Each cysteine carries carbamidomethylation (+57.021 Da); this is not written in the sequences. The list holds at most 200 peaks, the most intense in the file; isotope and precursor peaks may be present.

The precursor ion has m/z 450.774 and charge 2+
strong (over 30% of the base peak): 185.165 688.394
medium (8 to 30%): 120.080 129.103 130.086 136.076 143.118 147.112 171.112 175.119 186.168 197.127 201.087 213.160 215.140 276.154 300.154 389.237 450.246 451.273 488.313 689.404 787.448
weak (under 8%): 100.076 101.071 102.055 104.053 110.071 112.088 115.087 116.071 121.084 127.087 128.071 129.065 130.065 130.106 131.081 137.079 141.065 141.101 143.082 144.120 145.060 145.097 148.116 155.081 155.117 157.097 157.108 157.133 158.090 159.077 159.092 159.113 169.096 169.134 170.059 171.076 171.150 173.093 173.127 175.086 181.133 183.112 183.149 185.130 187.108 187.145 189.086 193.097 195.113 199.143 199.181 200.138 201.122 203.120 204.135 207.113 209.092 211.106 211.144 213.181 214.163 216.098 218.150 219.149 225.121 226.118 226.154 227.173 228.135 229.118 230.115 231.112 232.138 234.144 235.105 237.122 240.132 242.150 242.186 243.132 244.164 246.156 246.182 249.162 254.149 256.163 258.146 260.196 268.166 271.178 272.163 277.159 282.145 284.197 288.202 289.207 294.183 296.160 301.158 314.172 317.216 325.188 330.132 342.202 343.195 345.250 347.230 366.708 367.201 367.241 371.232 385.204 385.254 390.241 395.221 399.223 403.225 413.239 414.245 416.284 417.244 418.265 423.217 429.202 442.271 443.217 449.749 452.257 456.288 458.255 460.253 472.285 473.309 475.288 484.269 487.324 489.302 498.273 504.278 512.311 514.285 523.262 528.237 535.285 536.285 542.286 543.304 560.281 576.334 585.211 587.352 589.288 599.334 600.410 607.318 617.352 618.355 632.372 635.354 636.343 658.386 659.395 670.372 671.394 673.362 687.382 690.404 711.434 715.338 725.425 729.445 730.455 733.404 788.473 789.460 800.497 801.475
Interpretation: LVAEVLEK [0.99]
Modifications: none
Elemental formula: C41H73N9O13
Monoisotopic mass: 899.5328 Da
Share of listed intensity explained: 55%
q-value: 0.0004
From protein: Aldehyde dehydrogenase family 7 member B4 (ALDH7B4, Q9SYG7)
Protein positions: 203-210
Organism: Arabidopsis thaliana
Observed mass: 899.533 Da
Order not shown by the fragments: none
Peak assignments: E immonium 102.055; y1-H2O 129.103; y1-NH3 130.086; y1-H2O 13C 130.106; internal-VA-CO 143.118; internal-VA-CO 13C 144.120; y1 147.112; y1 13C 148.116; internal-VA 171.112; internal-AE-CO 173.093; a2 185.165; a2 13C 186.168; internal-AE 201.087; internal-EV-CO 201.122; internal-EV-H2O 211.106; b2 213.160; b2 13C 214.163; internal-LE-CO 215.140; internal-LE-H2O 225.121; internal-EV 229.118; internal-LE 243.132; y2-H2O 258.146; y2 276.154; y2 13C 277.159; internal-VAE-H2O 282.145; b3 284.197; internal-VAE 300.154; internal-VAE 13C 301.158; internal-EVL 342.202; y3-H2O 371.232; y3 389.237; y3 13C 390.241; internal-VAEV 399.223; b4 413.239; b4 13C 414.245; y4 488.313; b5 512.311; y5-H2O 599.334; y5 617.352; y5 13C 618.355; y6-H2O 670.372; y6 688.394; y7 787.448

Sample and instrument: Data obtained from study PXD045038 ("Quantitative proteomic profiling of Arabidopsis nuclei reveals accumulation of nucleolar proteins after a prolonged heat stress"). Origin (species): Arabidopsis thaliana. Recorded for this sample: strain: Col-0; material: seedling nuclei; time: 15-day-old seedlings; medium: MS medium with 1% sucrose; extract: nuclear protein extract. Protease used: trypsin. What were the spectra measured on? Q Exactive Plus.